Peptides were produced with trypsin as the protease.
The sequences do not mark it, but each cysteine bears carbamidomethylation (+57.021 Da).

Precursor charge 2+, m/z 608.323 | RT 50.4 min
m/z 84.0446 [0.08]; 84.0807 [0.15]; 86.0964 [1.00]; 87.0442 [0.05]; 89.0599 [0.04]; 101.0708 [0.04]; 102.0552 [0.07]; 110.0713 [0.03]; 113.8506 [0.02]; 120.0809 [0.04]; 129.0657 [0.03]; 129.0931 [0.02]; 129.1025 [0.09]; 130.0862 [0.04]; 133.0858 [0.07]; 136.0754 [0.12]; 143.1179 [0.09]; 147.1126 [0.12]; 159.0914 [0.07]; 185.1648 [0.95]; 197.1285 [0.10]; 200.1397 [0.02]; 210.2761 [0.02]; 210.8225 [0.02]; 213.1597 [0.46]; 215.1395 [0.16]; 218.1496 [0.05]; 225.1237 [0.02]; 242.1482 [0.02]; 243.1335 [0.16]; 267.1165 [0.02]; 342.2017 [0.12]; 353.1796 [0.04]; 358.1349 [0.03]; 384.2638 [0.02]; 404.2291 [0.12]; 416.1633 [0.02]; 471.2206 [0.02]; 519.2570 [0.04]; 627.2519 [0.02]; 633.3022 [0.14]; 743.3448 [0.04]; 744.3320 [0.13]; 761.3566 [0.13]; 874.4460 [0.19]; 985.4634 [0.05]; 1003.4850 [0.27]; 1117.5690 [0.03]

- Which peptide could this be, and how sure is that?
  VLEIQNDWAK - 99%

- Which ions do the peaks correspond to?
  147.1126 -> y1+, 218.1496 -> y2+, 404.2291 -> y3+, 519.2570 -> y4+, 633.3022 -> y5+, 761.3566 -> y6+, 874.4460 -> y7+, 1003.4850 -> y8+, 213.1597 -> b2+, 342.2017 -> b3+, 129.1025 -> y1-H2O+, 130.0862 -> y1-NH3+, 200.1397 -> y2-H2O+, 743.3448 -> y6-H2O+, 744.3320 -> y6-NH3+, 185.1648 -> a2+, 215.1395 -> int LE-CO, 225.1237 -> int LE-H2O, 242.1482 -> int IQ, 243.1335 -> int LE, 358.1349 -> int QND, 471.2206 -> int IQND, 84.0446 -> immonium E-H2O, 84.0807 -> immonium K-NH3, 86.0964 -> immonium L/I, 101.0708 -> immonium Q, 102.0552 -> immonium E, 159.0914 -> immonium W

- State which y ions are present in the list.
  y1, y2, y3, y4, y5, y6, y7 and y8.

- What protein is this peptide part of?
  SH3 domain-containing protein (F7218_03900, A0A7K1P005, Helicobacter pylori), residues 175 to 184 (not unique: other genes encoding it, 8).

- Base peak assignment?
  m/z 86.0964 corresponds to immonium L/I, i.e. the immonium ion of leucine or isoleucine.

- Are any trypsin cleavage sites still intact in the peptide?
  No site was missed.